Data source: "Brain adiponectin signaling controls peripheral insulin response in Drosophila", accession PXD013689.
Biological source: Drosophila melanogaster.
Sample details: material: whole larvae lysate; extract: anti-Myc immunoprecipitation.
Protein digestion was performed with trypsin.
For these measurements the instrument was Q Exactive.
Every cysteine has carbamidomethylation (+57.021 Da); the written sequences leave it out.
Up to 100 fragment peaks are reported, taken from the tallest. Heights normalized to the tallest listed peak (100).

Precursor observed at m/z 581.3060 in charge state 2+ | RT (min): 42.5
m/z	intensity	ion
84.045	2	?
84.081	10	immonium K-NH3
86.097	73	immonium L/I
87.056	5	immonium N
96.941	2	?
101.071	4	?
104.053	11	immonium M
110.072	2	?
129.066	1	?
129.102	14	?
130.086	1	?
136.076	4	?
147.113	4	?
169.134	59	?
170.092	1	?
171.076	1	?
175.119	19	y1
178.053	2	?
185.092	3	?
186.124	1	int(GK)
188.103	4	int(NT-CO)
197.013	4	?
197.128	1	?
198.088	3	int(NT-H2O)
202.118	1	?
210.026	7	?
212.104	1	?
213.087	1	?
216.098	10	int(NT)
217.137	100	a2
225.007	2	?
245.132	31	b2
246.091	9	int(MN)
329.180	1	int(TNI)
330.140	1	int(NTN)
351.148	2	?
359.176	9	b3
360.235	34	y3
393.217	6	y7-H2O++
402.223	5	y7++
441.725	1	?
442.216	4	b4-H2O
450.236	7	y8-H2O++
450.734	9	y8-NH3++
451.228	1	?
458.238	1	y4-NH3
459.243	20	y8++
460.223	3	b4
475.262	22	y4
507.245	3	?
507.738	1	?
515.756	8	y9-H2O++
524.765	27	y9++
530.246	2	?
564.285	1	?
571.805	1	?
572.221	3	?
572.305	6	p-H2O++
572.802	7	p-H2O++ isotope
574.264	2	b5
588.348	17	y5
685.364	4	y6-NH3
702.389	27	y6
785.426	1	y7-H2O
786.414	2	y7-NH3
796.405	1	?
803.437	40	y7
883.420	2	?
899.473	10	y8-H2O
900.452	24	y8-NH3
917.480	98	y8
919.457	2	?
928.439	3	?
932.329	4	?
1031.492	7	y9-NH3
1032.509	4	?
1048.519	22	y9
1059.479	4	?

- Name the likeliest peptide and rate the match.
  {"IMNTNIDGKR": "almost certain"}

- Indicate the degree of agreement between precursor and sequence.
  Theoretical m/z = 581.3059, thus error = +0.2 ppm.

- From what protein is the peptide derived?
  Small ribosomal subunit protein uS13 (RpS18, P41094), residues 15 to 24 (shared; other genes: 1).

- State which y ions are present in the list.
  y1, y3, y4, y5, y6, y7, y8 and y9.

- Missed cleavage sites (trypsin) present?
  Missed cleavage count: 1; located after K9.